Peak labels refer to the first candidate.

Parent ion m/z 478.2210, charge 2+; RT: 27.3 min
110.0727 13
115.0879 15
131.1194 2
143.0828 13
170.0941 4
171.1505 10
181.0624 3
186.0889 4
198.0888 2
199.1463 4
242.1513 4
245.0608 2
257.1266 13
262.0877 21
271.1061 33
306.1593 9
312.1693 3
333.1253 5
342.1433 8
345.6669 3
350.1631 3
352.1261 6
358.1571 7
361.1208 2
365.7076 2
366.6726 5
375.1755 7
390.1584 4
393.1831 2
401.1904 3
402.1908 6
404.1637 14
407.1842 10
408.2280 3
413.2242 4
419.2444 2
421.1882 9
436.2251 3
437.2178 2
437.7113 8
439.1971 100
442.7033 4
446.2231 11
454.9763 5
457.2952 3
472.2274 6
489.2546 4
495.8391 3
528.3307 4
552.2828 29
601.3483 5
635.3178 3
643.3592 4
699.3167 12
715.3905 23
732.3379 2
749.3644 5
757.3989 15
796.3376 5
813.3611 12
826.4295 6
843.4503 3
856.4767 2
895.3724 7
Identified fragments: 271.11 -> y2; 342.14 -> y3; 439.20 -> y4; 552.28 -> y5; 699.32 -> y6; 350.16 -> y6^2; 813.36 -> y7; 407.18 -> y7^2; 442.70 -> y8^2; 143.08 -> b2; 257.13 -> b3; 404.16 -> b4; 421.19 -> y4-H2O; 635.32 -> y6-CH4SO; 749.36 -> y7-CH4SO; 796.34 -> y7-NH3; 115.09 -> a2; 446.22 -> parent-CH4SO^2; 186.09 -> internal AN; 262.09 -> internal NM(ox); 306.16 -> internal PAH; 333.13 -> internal ANM(ox); 375.18 -> internal NM(ox)I; 419.24 -> internal IPAH; 472.23 -> internal NM(ox)IP; 110.07 -> H immonium
Rank 1: AANM(ox)IPAHD
P(correct): 99%
Modifications: oxidation on M4; Intensity explained: 68%; Cleavages seen: 7 of 8; Protein match: WD repeat domain phosphoinositide-interacting protein 2 (WIPI2, Q9Y4P8); Residues: 194-202; Observed mass: 954.427 Da; Stretches of unproven order: H8-D9

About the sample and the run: Source organism: Homo sapiens. Fragmentation by HCD.